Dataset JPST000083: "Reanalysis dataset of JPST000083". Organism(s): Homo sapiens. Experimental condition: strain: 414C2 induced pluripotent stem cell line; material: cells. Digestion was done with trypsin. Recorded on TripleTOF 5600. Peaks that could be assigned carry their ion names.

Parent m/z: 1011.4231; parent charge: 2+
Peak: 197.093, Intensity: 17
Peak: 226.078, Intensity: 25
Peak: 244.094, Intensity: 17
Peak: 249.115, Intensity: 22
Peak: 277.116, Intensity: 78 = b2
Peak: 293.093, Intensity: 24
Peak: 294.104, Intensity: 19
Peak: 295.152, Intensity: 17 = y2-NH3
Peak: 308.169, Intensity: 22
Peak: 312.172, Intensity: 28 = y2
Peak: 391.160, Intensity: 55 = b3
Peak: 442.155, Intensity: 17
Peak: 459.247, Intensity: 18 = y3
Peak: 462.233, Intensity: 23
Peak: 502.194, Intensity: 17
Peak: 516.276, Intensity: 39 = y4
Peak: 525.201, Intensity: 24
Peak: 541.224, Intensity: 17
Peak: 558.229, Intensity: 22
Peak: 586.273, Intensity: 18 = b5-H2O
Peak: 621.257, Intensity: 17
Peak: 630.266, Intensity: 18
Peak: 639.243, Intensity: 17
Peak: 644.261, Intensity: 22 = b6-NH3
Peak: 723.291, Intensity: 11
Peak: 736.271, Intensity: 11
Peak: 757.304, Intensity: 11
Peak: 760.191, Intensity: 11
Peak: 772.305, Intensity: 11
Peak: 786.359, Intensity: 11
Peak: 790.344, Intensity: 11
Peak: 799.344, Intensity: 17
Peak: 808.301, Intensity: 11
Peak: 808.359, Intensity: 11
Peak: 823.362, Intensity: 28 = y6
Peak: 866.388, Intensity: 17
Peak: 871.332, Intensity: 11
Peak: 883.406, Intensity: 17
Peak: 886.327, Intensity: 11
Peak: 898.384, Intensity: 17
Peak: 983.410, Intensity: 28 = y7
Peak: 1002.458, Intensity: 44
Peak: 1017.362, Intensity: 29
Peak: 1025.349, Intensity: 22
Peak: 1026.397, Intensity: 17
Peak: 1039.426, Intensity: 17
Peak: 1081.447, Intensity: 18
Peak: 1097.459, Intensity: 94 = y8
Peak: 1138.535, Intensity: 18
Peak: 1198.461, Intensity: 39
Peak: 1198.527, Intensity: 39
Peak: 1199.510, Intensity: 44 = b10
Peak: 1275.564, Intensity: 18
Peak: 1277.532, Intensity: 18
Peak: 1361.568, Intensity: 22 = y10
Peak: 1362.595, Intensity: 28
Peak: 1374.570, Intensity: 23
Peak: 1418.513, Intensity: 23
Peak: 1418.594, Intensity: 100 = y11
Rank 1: FENVNGYTNC[+57.0215]C[+57.0215]FGFHR
Chance of being right: 99%
Alternative assignments: -
Modifications: carbamidomethylation on C10 and carbamidomethylation on C11; Chemical formula: C88H120N26O26S2; Error: +0.4 ppm; From protein: Asparagine synthetase [glutamine-hydrolyzing] (ASNS, P08243); Position in protein: 34-49; Species: Homo sapiens; Precursor neutral mass: 2020.832 Da